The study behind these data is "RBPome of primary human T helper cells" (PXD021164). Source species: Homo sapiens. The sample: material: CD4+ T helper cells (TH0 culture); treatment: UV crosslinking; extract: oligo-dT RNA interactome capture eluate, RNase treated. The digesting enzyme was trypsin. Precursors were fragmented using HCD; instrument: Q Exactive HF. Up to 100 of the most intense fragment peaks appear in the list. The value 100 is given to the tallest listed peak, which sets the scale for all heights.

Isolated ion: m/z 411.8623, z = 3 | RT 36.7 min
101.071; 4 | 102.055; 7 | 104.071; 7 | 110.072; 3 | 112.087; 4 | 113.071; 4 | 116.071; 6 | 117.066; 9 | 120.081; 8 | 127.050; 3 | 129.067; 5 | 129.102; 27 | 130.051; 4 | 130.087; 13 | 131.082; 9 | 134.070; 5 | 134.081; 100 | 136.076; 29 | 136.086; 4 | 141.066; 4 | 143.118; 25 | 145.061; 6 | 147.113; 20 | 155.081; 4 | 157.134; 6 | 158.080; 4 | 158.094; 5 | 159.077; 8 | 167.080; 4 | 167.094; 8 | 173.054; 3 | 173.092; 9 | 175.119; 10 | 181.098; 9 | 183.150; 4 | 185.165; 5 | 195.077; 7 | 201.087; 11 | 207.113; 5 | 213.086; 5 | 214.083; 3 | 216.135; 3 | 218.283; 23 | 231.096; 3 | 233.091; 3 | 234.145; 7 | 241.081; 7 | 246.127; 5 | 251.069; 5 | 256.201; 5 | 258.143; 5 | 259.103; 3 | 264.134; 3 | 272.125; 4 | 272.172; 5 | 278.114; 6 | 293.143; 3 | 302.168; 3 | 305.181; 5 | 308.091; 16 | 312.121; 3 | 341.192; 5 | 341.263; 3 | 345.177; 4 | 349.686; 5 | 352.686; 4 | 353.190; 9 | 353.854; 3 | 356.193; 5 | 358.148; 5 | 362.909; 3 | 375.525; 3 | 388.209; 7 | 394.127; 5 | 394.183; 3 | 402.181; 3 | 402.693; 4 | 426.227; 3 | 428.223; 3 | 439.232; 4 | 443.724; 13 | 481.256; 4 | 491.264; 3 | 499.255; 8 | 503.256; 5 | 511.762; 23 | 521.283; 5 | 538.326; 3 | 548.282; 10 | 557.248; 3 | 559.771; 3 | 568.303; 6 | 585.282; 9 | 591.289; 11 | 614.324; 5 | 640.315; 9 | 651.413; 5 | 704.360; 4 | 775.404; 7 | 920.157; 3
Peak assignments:
y1: 147.113
y2: 234.145
y3: 428.223
y4: 591.289
y5: 704.360
y5++: 352.686
y6: 775.404
y6++: 388.209
y1-H2O: 129.102
y1-NH3: 130.087
y2-H2O: 216.135
y7-H2O++: 443.724
b2-H2O: 241.081
b3-H2O: 312.121
a1: 102.055
a2: 231.096
Imm-H: 110.072
Imm-Y: 136.076
Best hit: EEAEALYH(cam)SK (90%)
Formula: C53H80N14O20
Calculated monoisotopic mass: 1232.5673 Da
Precursor mass error: -1.8 ppm
Bonds covered: 6 of 9
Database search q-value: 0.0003
From protein: Keratin, type II cytoskeletal 2 epidermal (KRT2, P35908)
Position in protein: 365-374
Organism: Homo sapiens